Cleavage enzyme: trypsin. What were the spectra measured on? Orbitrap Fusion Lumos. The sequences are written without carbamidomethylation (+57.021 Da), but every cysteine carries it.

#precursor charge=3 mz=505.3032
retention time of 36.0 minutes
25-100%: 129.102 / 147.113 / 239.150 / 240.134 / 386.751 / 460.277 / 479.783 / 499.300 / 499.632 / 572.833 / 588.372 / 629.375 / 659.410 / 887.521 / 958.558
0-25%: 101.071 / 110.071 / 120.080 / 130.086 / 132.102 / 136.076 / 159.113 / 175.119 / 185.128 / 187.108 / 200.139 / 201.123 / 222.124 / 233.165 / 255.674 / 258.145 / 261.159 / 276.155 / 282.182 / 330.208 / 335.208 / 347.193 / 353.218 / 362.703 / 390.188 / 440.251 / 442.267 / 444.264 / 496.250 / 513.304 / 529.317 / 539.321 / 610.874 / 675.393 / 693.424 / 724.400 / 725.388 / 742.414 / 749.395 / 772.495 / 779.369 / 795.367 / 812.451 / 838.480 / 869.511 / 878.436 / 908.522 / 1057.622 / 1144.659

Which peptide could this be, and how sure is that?
QKLSVADLAKLAEK
Reliability: 0.99

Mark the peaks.
a1 at 101.071 | b2-H2O 2+ at 120.080 | y1-H2O at 129.102 | y1-NH3 at 130.086 | y1 at 147.113 | int SV-CO at 159.113 | int LA at 185.128 | int SV at 187.108 | int AK at 200.139 | int LS at 201.123 | b2-H2O at 239.150 | b2-NH3 at 240.134 | y2-H2O at 258.145 | y2 at 276.155 | y6 2+ at 330.208 | y3 at 347.193 | b3-NH3 at 353.218 | b7-H2O 2+ at 362.703 | y7 2+ at 386.751 | b4-NH3 at 440.251 | y4-H2O at 442.267 | y8 2+ at 444.264 | y4 at 460.277 | y9 2+ at 479.783 | precursor-H2O 3+ at 499.300 | precursor-NH3 3+ at 499.632 | y10 2+ at 529.317 | b5-NH3 at 539.321 | y11 2+ at 572.833 | y5 at 588.372 | b12-H2O 2+ at 610.874 | y12 2+ at 629.375 | y6 at 659.410 | b13-H2O 2+ at 675.393 | y13 2+ at 693.424 | b7-H2O at 724.400 | b7-NH3 at 725.388 | b7 at 742.414 | y7 at 772.495 | y8-H2O at 869.511 | y8 at 887.521 | b9-H2O at 908.522 | y9 at 958.558 | y10 at 1057.622 | y11 at 1144.659

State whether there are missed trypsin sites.
The missed-cleavage count is 2, with no cut after K2 and K10.